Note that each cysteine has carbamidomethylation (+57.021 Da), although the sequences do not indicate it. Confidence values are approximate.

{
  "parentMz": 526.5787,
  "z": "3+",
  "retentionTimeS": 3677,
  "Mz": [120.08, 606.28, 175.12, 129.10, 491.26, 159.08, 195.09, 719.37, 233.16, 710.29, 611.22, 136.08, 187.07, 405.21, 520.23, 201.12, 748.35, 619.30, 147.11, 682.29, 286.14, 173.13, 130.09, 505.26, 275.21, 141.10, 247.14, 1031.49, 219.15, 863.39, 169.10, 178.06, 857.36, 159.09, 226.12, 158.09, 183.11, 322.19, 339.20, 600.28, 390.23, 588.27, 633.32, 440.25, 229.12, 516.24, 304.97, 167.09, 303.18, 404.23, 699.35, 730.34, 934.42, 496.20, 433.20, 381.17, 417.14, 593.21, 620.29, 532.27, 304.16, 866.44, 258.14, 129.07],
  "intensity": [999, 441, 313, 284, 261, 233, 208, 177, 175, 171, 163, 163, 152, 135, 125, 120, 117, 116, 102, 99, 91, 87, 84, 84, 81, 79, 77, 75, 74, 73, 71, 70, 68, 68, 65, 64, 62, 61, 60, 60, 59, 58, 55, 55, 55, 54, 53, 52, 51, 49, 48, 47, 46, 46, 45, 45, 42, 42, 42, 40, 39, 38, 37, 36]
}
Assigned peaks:
- y1, 175.12
- y2, 304.16
- y3, 405.21
- y4, 520.23
- y5, 619.30
- y6, 748.35
- b4, 440.25
- b5, 600.28
- b6, 699.35
- y1-NH3, 158.09
- y6-H2O, 730.34
Candidate: TPLQCVMEVDTER [99%]
Modifications: only the fixed ones; Molecular formula: C64H108N18O24S2; Mass error: -5.2 ppm; Matched intensity: 16%; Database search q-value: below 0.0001; Protein match: ATP-binding cassette sub-family F member 2 (Abcf2, Q99LE6); Protein's organism: Mus musculus; Measured neutral mass: 1576.714 Da

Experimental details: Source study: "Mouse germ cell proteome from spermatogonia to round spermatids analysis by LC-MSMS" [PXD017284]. The sample is from Mus musculus. Peptides were generated by digestion with trypsin. These are HCD spectra acquired on Q Exactive HF.